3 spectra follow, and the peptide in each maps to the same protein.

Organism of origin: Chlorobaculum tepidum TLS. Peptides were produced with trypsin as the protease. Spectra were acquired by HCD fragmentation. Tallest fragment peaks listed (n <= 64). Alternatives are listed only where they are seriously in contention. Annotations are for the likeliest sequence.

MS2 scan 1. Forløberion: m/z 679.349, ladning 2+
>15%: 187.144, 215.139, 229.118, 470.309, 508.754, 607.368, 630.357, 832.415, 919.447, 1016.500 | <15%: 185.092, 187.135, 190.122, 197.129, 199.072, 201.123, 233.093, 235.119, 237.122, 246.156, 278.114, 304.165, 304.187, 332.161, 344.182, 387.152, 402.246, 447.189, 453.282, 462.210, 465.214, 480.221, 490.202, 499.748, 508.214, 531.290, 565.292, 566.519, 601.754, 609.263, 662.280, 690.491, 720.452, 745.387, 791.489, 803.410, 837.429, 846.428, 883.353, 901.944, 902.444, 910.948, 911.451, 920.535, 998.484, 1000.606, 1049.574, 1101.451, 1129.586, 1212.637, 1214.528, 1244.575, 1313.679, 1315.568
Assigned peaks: 246.156 y2 +AR, 402.246 y4 +GV, 531.290 y5 +E, 630.357 y6 +V, 745.387 y7 +D, 832.415 y8 +S, 919.447 y9 +S, 1016.500 y10 +P, 508.754 y10++, 1129.586 y11 +L, 565.292 y11++, 229.118 b2 +ID, 998.484 y10-H2O, 499.748 y10-H2O++, 201.123 a2, 185.092 PS internal, 387.152 PSSD internal
Putative peptide: IDLPSSDVEGVAR - firm

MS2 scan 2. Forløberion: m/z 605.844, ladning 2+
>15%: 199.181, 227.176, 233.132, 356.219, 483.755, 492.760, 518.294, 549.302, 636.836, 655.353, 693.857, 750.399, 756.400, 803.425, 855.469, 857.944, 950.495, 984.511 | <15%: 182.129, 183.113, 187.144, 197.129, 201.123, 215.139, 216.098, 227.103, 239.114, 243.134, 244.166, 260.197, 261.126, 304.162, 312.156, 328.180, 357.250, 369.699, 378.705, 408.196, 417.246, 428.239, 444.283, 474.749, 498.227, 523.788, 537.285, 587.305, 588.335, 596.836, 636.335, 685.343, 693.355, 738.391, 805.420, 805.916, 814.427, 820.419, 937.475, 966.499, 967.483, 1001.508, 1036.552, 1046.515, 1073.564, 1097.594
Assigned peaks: 304.162 y2 +ER, 417.246 y3 +L, 518.294 y4 +T, 655.353 y5 +H, 328.180 y5++, 756.400 y6 +T, 378.705 y6++, 855.469 y7 +V, 428.239 y7++, 984.511 y8 +E, 492.760 y8++, 1097.594 y9 +L, 549.302 y9++, 227.176 b2 +LL, 356.219 b3 +E, 738.391 y6-H2O, 369.699 y6-H2O++, 966.499 y8-H2O, 967.483 y8-NH3, 483.755 y8-H2O++, 199.181 a2, 596.836 precursor-H2O++, 183.113 VT-H2O internal, 187.144 TL-CO internal, 197.129 TL-H2O internal, 201.123 VT internal, 215.139 TL internal, 239.114 TH internal, 243.134 LE internal
Putative peptide: LLEVTHTLER - firm
Likely also present: M(+15.99)IFSQGSSPLK (2+), giving 260.197 y2, 261.126 b2, 357.250 y3, 408.196 b3, 444.283 y4, 588.335 y6, 803.425 y8, 950.495 y9

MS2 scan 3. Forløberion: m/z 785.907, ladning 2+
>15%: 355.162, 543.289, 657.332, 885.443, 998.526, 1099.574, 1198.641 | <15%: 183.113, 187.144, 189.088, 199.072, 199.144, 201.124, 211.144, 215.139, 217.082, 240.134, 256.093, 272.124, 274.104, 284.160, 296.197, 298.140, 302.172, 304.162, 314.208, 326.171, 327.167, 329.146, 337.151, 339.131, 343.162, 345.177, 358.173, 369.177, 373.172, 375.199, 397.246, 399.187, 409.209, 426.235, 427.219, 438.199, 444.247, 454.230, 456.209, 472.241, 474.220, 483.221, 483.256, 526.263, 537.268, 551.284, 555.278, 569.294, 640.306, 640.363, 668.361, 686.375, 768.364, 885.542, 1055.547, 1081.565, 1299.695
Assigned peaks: 304.162 y2 +ER, 375.199 y3 +A, 543.289 y5 +PA, 657.332 y6 +N, 885.443 y8 +VE, 998.526 y9 +L, 1099.574 y10 +T, 1198.641 y11 +V, 1299.695 y12 +T, 272.124 b3 +VGD, 373.172 b4 +T, 472.241 b5 +V, 686.375 b7 +TL, 358.173 y3-NH3, 526.263 y5-NH3, 640.306 y6-NH3, 768.364 y7-H2O, 1081.565 y10-H2O, 355.162 b4-H2O, 454.230 b5-H2O, 555.278 b6-H2O, 668.361 b7-H2O, 345.177 a4, 444.247 a5, 183.113 TV-H2O internal, 187.144 TL-CO internal, 189.088 DT-CO internal, 199.072 DT-H2O internal, 201.124 TV internal, 215.139 TL internal, 217.082 DT internal, 240.134 PAA internal, 256.093 GDT-H2O internal, 274.104 GDT internal, 284.160 TVT-H2O internal, 296.197 VTL-H2O internal, 302.172 TVT internal, 314.208 VTL internal, 343.162 VEN internal, 369.177 PAAE internal
Putative peptide: VGDTVTLVENPAAER - firm

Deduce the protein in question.
Elongation factor 4 (lepA, Q8KCH0).

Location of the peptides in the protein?
LLEVTHTLER (31-40), IDLPSSDVEGVAR (141-153), VGDTVTLVENPAAER (278-292).

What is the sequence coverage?
6% of the protein: 38 of 605 residues.